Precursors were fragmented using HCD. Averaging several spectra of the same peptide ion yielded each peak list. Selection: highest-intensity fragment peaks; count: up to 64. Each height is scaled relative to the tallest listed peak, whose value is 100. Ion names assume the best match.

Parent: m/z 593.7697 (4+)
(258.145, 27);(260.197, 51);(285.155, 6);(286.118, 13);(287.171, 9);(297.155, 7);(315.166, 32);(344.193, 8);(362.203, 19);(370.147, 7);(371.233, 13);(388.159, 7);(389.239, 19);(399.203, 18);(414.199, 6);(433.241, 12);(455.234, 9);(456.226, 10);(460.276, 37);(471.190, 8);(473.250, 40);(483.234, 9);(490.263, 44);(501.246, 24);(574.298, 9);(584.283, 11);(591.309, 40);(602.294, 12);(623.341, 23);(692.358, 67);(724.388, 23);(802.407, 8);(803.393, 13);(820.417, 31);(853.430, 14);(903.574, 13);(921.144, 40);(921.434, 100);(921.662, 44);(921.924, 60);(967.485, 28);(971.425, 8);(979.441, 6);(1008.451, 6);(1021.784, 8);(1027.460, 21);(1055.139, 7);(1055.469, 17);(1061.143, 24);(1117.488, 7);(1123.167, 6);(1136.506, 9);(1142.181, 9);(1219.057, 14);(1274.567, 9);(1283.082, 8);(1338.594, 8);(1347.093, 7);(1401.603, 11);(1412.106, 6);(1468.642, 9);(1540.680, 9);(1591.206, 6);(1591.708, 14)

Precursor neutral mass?
2371.050 Da. Working: subtract the proton mass 1.00728 from the m/z, then multiply by 4.

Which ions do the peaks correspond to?
258.145: b3
287.171: a4
297.155: b4-H2O
315.166: b4
344.193: y3-H2O
362.203: y3
433.241: y4
473.250: a5
483.234: b5-H2O
490.263: y5
501.246: b5
574.298: a6
584.283: b6-H2O
591.309: y6
602.294: b6
692.358: y7
802.407: y8-H2O
820.417: y8
967.485: y9
971.425: b11-H2O
1117.488: b12

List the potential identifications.
SGIGWTGSGGEQQC(cam)FQTTGAQSK
Est. probability: 0.99

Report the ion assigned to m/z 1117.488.
The signal at m/z 1117.488 corresponds to b12, namely the first 12 residues (SGIGWTGSGGEQ), charge 1+.

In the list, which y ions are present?
y3, y4, y5, y6, y7, y8 and y9.